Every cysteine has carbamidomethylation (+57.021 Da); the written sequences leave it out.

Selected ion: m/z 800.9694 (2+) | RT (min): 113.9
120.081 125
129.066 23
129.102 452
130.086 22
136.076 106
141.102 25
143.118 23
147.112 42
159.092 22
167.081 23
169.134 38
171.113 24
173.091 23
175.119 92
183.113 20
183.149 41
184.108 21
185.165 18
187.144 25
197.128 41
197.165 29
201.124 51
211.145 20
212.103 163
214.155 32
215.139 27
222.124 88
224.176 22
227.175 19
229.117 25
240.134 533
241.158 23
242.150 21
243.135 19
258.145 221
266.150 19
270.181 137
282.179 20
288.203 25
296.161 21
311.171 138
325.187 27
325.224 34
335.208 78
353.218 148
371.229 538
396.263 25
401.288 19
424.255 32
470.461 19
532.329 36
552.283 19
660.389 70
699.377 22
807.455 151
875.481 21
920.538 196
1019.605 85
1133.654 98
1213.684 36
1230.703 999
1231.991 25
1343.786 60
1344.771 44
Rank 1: EKIPNVLFQMLLR
Reliability: 0.99
Formula: C74H125N19O18S | Theoretical neutral mass: 1599.9171 Da | Precursor mass error: +4.5 ppm | Intensity explained: 69% | Bond coverage: 11 of 12 | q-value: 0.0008 | Order not shown by the fragments: E1-K2
Interpreted peaks:
mz,ion
120.081,imm. F
175.119,y1
183.149,internal-IP-28
184.108,internal-PN-28
211.145,internal-IP
212.103,internal-PN
227.175,internal-LL
240.134,b2-18
258.145,b2
288.203,y2
311.171,internal-PNV
325.187,internal-IPN
353.218,b3-18
371.229,b3
401.288,y3
424.255,internal-IPNV
532.329,y4
660.389,y5
807.455,y6
920.538,y7
1019.605,y8
1133.654,y9
1213.684,y10-17
1230.703,y10
1343.786,y11

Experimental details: Sample details: organism: Clostridium kluyveri-dominated enrichment culture; material: cell pellet; medium: mineral medium. Digestion enzyme: trypsin. The mass spectrometer used was Q Exactive, with HCD as the fragmentation method.